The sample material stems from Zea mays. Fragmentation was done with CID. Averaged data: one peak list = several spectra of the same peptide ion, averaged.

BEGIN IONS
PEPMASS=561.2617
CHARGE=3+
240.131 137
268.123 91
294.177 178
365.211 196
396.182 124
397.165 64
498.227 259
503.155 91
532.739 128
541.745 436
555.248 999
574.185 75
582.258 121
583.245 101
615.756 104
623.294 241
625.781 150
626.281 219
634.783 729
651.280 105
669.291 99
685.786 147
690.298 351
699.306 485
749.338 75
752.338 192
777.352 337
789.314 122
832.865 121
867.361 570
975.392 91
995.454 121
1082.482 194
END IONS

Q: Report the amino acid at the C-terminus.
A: K (lysine).

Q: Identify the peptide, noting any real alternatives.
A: QGVEWSKDEEEAFK 99%

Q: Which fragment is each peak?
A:
mz,ion
268.123,b3-NH3
294.177,y2
365.211,y3
396.182,b4-H2O
397.165,b4-NH3
498.227,y8^2
503.155,int. DEEE
532.739,y9-H2O^2
541.745,y9^2
555.248,prec-H2O^3
582.258,b5-H2O
583.245,b5-NH3
623.294,y5
625.781,y10-H2O^2
626.281,y10-H2O^2 iso1
634.783,y10^2
669.291,b6-H2O
685.786,b12-H2O^2
690.298,y11-H2O^2
699.306,y11^2
752.338,y6
777.352,y13^2
867.361,y7
995.454,y8
1082.482,y9

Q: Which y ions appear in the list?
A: y2, y3, y5, y6, y7, y8, y9, y10, y11 and y13.